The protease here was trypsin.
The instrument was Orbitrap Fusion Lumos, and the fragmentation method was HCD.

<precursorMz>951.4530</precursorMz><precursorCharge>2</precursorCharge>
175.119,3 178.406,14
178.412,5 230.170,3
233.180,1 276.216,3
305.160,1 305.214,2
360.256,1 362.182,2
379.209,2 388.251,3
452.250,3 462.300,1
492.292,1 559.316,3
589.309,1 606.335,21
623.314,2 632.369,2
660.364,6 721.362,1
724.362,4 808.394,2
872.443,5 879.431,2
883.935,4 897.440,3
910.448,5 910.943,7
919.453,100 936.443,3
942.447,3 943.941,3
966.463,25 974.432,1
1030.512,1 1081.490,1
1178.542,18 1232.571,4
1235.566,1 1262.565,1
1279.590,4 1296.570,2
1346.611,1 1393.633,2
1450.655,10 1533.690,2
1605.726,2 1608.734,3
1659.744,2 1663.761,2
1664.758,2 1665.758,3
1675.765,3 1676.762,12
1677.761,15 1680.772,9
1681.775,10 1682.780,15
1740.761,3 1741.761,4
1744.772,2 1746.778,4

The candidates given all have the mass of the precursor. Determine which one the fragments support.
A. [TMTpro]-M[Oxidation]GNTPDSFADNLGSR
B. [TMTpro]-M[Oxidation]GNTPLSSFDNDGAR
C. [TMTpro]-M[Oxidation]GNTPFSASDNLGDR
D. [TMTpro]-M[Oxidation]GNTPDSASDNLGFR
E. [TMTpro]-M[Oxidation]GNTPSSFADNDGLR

Result: D, [TMTpro]-M[Oxidation]GNTPDSASDNLGFR.

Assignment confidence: very strong, 99%
Assignments:
175.119 → y1
305.160 → y2-NH3
305.214 → tag ion
362.182 → y3-NH3
379.209 → y3
452.250 → b1
492.292 → y4
559.316 → b3-CH4SO
589.309 → y5-NH3
606.335 → y5
623.314 → b3
660.364 → b4-CH4SO
721.362 → y6
724.362 → b4
808.394 → y7
872.443 → b6-CH4SO
879.431 → y8
919.453 → parent-CH4SO++
936.443 → b6
942.447 → parent-H2O++
966.463 → y9
1030.512 → b8-CH4SO
1081.490 → y10
1178.542 → y11
1232.571 → b10-CH4SO
1262.565 → y12-NH3
1279.590 → y12
1296.570 → b10
1346.611 → b11-CH4SO
1393.633 → y13
1450.655 → y14